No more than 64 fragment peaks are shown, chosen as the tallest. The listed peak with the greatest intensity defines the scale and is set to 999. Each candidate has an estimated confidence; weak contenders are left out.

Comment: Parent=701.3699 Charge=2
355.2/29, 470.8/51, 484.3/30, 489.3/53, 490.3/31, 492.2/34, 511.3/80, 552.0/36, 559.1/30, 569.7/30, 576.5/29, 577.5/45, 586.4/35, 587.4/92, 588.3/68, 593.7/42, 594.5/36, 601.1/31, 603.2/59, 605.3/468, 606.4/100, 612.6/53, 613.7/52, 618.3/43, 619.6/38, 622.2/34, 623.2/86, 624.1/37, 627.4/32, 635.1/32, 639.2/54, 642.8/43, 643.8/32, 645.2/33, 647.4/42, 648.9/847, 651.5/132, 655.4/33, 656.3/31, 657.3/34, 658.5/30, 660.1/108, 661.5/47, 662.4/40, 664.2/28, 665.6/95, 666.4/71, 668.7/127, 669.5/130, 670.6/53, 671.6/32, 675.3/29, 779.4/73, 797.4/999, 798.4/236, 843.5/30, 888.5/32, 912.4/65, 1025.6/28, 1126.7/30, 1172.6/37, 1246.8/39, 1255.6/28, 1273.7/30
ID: KTFIDPPPTEEK
Conf.: 99%
Molecular formula: C64H100N14O21
Share of listed intensity explained: 41%
Bonds covered: 7 of 11
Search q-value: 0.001
Neutral mass: 1400.725 Da
Peak assignments:
ion	m/z
y5	603.2
y7 +PP	797.4
y8 +D	912.4
y9 +I	1025.6
y10 +F	1172.6
y11 +T	1273.7
b5	605.3
b10	1126.7
y7-18	779.4
b5-18	587.4
a5	577.5
b5 iso1	606.4
y7 iso1	798.4

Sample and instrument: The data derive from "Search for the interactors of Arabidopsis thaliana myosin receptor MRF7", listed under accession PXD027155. Sample origin: Arabidopsis thaliana. Sample conditions: strain: Col-0; material: whole seedlings; genotype: overexpression of GFP-ΔMRF7 (lacking DUF593); treatment: GFP-Trap pull-down; time: 2 weeks; medium: half-strength MS agar; extract: GFP-Trap co-immunoprecipitate, in-gel trypsin digest. Digest: trypsin. Acquisition details: instrument LTQ Orbitrap Velos, fragmentation CID. MS2 resolution: low (0.5 m/z tolerance).